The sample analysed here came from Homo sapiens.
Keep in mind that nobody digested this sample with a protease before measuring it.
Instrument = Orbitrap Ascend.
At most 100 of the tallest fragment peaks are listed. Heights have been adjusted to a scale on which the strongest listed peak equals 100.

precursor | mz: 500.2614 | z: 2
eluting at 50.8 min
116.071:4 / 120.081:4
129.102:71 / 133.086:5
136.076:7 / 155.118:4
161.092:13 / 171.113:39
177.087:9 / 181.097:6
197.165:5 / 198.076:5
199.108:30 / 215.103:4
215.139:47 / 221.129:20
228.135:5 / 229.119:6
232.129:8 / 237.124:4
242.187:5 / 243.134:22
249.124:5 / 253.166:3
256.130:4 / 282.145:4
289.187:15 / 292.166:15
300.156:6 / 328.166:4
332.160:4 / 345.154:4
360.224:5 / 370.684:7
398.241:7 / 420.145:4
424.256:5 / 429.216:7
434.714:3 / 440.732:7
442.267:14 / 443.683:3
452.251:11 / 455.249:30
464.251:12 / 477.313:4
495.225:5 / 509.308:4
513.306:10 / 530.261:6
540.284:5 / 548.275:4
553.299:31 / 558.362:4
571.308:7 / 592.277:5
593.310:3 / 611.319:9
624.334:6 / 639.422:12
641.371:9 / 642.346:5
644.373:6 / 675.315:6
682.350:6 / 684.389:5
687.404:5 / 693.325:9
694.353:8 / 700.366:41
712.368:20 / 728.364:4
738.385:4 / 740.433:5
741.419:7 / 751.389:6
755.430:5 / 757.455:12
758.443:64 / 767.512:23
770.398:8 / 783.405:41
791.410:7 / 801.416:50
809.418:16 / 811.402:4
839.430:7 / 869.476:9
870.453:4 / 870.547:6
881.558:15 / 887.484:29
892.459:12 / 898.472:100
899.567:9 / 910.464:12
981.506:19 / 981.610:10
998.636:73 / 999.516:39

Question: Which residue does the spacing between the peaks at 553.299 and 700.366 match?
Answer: The separation is 147.067, consistent with phenylalanine (F) at residue mass 147.068.

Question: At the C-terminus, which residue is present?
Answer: That is alanine (A).

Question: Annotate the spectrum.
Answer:
161.092 y2
289.187 y3
452.251 y4
553.299 y5
700.366 y6
801.416 y7
898.472 y8
199.108 b2
300.156 b3
548.275 b5
839.430 b7
910.464 b8
783.405 y7-H2O
440.732 y8-H2O++
181.097 b2-H2O
282.145 b3-H2O
429.216 b4-H2O
530.261 b5-H2O
693.325 b6-H2O
892.459 b8-H2O
171.113 a2
999.516 precursor
464.251 int TYKA
540.284 int FTYK
738.385 int PTFTYK
120.081 immonium F
136.076 immonium Y

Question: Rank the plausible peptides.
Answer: TPTFTYKAA 99%
Likely co-fragmented peptide: KLLGNIKNV, charge 2, m/z 499.82; its peaks: y2 232.129, b2 242.187, y3 360.224, b6 639.422, y6 644.373, y7 757.455, b7 767.512, y8 870.547, b8 881.558